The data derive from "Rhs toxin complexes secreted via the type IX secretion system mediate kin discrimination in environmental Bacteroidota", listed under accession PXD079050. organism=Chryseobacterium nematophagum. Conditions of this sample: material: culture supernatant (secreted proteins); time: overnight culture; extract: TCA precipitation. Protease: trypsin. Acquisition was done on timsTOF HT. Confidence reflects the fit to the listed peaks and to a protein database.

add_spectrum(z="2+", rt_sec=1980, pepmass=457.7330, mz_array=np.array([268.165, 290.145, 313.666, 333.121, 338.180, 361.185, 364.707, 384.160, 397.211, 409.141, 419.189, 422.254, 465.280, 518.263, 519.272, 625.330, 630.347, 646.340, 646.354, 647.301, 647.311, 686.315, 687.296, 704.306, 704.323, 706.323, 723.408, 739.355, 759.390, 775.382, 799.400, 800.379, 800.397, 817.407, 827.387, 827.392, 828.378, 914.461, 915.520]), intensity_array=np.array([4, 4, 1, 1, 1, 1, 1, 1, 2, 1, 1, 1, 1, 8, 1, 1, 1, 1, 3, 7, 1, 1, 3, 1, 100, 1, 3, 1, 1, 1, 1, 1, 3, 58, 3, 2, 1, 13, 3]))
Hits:
  PLGEVEDR (99%)
Mods: none
Precursor mass error: +1.0 ppm
Cleavages seen: 6 of 7
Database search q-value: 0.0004
Residues whose order the peaks leave open: D7-R8
Peak identities: 290.145 (y2); 419.189 (y3); 518.263 (y4); 647.301 (y5); 704.323 (y6); 817.407 (y7); 268.165 (b3); 397.211 (b4); 625.330 (b6); 686.315 (y6-H2O); 687.296 (y6-NH3); 799.400 (y7-H2O); 800.379 (y7-NH3); 914.461 (precursor)